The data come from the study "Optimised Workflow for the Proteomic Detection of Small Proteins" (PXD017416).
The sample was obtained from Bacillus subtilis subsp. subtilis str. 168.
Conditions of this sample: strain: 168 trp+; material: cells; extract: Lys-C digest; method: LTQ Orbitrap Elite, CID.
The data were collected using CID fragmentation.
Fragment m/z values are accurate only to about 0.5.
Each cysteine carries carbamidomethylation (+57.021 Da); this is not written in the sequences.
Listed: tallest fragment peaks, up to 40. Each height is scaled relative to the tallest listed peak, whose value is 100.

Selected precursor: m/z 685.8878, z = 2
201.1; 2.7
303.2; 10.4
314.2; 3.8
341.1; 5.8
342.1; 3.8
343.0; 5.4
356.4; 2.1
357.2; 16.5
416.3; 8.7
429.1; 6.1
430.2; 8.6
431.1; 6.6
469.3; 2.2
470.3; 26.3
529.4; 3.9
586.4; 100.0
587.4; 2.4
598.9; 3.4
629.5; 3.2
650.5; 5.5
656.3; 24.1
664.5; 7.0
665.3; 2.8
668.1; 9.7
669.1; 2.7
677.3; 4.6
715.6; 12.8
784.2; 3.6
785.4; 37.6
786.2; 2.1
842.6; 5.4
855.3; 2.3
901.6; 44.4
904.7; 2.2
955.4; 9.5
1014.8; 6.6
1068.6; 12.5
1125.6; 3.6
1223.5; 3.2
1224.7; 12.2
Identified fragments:
| m/z | ion |
|---|---|
| 303.2 | y3 |
| 416.3 | y4 |
| 529.4 | y5 |
| 586.4 | y6 |
| 715.6 | y7 |
| 901.6 | y8 |
| 1014.8 | y9 |
| 357.2 | b3 |
| 470.3 | b4 |
| 656.3 | b5 |
| 785.4 | b6 |
| 842.6 | b7 |
| 955.4 | b8 |
| 1068.6 | b9 |
| 1224.7 | b11 |
| 598.9 | y11-18(2+) |
| 587.4 | y6 iso1 |
| 786.2 | b6 iso1 |
Potential peptides:
  [Carbamyl]-LAEIWEGILGVK (prob. 90%)
Mods: carbamylation on the N-terminus | Calculated mass: 1369.7606 Da | Intensity explained: 78% | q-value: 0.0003 | Organism: Bacillus subtilis | Stretches of unproven order: L1-E3, G10-V11